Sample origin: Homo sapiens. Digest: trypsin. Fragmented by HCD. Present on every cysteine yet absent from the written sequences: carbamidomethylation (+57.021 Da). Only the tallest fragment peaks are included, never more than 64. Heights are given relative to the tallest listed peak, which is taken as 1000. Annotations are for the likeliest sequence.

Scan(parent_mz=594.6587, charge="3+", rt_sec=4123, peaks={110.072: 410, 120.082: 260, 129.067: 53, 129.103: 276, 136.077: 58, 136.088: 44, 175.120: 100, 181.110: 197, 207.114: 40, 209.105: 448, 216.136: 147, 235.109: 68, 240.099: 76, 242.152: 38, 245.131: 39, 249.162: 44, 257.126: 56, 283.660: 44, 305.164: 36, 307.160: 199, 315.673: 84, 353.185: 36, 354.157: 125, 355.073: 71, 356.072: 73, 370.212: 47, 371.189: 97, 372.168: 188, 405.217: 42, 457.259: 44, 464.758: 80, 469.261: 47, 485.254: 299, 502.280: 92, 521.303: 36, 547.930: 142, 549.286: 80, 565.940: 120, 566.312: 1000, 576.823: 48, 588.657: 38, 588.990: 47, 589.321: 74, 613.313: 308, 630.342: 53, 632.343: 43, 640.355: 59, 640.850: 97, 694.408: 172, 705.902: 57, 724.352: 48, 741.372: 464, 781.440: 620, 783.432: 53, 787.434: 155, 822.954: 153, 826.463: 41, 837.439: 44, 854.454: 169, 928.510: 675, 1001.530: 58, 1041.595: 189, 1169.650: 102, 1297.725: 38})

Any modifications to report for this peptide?
No.

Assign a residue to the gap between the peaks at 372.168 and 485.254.
Here the gap is 113.086, a match for leucine or isoleucine (L/I) with its residue mass of 113.084.

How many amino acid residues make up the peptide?
A total of 14 residues.

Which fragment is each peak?
y1 +R (175.120) | y3 +FF (469.261) | y4 +P (566.312) | y4²⁺ (283.660) | y5 +K (694.408) | y6 +S (781.440) | y7 +F (928.510) | y7²⁺ (464.758) | y8 +L (1041.595) | y8²⁺ (521.303) | y9 +Q (1169.650) | y10 +Q (1297.725) | y11²⁺ +L (705.902) | y12²⁺ +Y (787.434) | y13²⁺ +A (822.954) | b2 +HA (209.105) | b3 +Y (372.168) | b4 +L (485.254) | b5 +Q (613.313) | b5²⁺ (307.160) | b6 +Q (741.372) | b6²⁺ (371.189) | b7 +L (854.454) | b8 +F (1001.530) | y2-NH3 (305.164) | y4-NH3 (549.286) | y9-NH3²⁺ (576.823) | y10-H2O²⁺ (640.355) | y10-NH3²⁺ (640.850) | b3-H2O (354.157) | b6-NH3 (724.352) | a2 (181.110) | a4 (457.259) | a7 (826.463) | prec-H2O³⁺ (588.657) | internal AY-CO (207.114) | internal SK (216.136) | internal AY (235.109) | internal LQ (242.152) | internal PF (245.131) | internal QQ (257.126) | internal LQQ (370.212) | internal YLQ (405.217) | immonium H (110.072) | immonium F (120.082) | immonium Y (136.077) | prec-H2O³⁺ 13C (588.990) | prec-H2O³⁺ 13C2 (589.321)

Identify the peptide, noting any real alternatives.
{"HAYLQQLFSKPFFR": "very strong"}